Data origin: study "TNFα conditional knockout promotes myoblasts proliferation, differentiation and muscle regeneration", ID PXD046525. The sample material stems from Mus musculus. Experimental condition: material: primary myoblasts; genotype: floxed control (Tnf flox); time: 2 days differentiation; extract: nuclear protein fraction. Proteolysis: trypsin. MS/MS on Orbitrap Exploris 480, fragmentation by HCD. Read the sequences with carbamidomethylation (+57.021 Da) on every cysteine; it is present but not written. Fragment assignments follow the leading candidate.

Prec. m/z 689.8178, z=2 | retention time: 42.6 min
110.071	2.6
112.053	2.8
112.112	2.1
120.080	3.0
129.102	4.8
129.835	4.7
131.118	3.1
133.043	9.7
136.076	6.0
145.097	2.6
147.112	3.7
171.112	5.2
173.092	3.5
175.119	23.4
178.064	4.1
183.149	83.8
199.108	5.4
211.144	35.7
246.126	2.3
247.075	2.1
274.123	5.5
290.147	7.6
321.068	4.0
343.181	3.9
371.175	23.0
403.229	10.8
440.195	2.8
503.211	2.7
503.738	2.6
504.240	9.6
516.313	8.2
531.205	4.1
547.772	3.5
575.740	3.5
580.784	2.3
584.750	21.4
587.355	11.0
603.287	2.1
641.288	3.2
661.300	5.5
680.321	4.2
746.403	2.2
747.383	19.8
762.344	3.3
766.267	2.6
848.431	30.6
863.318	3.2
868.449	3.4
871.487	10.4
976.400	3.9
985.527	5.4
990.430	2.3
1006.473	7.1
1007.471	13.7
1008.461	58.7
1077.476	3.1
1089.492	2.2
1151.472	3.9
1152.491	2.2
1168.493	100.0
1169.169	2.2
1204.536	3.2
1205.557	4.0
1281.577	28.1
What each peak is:
175.12	y1
290.15	y2
403.23	y3
516.31	y4
587.36	y5
747.38	y6
848.43	y7
1008.46	y8
1168.49	y9
584.75	y9²⁺
1281.58	y10
641.29	y10²⁺
211.14	b2
371.18	b3
531.21	b4
863.32	b7
976.40	b8
1089.49	b9
1151.47	y9-NH3
575.74	y9-H2O²⁺
183.15	a2
343.18	a3
503.21	a4
246.13	int(LC-CO)
274.12	int(LC)
321.07	int(CC)
133.04	immonium C(cam)
Putative peptide: PLCCTCALLDR
Confidence: high
Other contenders: none found
Modified residues: only the fixed ones | Elemental formula: C55H95N17O18S3 | Precursor error: +0.5 ppm | Explained intensity: 77% | Cleavages seen: 10 of 10 | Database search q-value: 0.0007 | From protein: Protein PML (Pml, Q60953) | Taxon: Mus musculus | Measured neutral mass: 1377.621 Da